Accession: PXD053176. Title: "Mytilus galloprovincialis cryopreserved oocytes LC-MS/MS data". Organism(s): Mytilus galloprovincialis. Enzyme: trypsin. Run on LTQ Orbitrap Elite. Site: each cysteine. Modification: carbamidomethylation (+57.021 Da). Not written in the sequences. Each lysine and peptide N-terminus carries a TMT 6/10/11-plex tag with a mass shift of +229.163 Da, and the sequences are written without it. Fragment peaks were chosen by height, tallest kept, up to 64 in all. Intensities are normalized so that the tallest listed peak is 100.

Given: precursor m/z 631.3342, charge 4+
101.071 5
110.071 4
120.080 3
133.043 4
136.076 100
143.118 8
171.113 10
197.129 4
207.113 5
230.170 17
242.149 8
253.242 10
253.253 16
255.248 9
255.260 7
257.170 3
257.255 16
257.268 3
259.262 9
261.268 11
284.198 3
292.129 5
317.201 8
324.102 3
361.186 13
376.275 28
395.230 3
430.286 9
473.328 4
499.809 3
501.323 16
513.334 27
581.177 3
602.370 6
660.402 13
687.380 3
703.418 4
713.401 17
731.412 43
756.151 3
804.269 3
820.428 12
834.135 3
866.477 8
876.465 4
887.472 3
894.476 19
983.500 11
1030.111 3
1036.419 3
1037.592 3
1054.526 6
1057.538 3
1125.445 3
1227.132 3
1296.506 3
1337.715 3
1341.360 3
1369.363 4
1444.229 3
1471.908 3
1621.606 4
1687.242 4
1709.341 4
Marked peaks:
ion	m/z
y1+ +K	376.275
y2+ +H	513.334
y2++	257.170
y3+ +F	660.402
y4+ +C	820.428
y5+ +Y	983.500
y6+ +A	1054.526
y9+ +LGL	1337.715
b1+ +S	317.201
b2+ +L	430.286
b3+ +A	501.323
b5+ +ET	731.412
b6+ +Y	894.476
b7+ +Y	1057.538
b5-H2O+	713.401
b6-H2O+	876.465
a3+	473.328
a5+	703.418
a6+	866.477
internal LG-CO	143.118
internal LG	171.113
internal QL	242.149
internal LGL	284.198
internal YQ	292.129
internal YC	324.102
imm. Q	101.071
imm. H	110.071
imm. F	120.080
imm. C(cam)	133.043
imm. Y	136.076
whole tag	230.170
Sequence: SLAETYYQLGLAYCFHK [firm, 98%]
Molecular formula: C112[13C]8H178N24[15N]2O31S
Monoisotopic mass: 2521.3081 Da
Error: -0.2 ppm
Explained intensity: 70%
Cleavages seen: 13 of 16
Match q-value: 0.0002
Residues whose order the peaks leave open: E4-T5, L9-L11